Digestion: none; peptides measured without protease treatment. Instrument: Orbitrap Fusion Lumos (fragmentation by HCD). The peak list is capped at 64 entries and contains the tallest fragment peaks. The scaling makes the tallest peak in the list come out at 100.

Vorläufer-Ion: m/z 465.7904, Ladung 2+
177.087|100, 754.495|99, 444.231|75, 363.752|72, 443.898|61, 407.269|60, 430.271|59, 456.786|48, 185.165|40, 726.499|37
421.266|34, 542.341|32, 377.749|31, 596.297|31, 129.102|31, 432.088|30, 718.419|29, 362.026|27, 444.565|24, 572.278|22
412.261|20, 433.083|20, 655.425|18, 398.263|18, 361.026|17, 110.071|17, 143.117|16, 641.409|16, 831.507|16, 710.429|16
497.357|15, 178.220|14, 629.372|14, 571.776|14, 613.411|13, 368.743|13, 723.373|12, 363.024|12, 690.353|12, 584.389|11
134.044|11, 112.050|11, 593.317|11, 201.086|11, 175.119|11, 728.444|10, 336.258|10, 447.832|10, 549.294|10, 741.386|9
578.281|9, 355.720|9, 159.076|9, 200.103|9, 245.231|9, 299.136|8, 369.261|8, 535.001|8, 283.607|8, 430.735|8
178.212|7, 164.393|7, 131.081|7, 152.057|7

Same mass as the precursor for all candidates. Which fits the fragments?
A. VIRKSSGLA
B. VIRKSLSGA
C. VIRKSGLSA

C.

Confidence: secure
Peaks accounted for:
159.076 y2-18
177.087 y2
185.165 a2
368.743 b7-18(2+)
369.261 b3
377.749 b7(2+)
412.261 b8-18(2+)
421.266 b8(2+)
456.786 p-18(2+)
497.357 b4
584.389 b5
613.411 a6
641.409 b6
718.419 y7
726.499 a7
754.495 b7
831.507 y8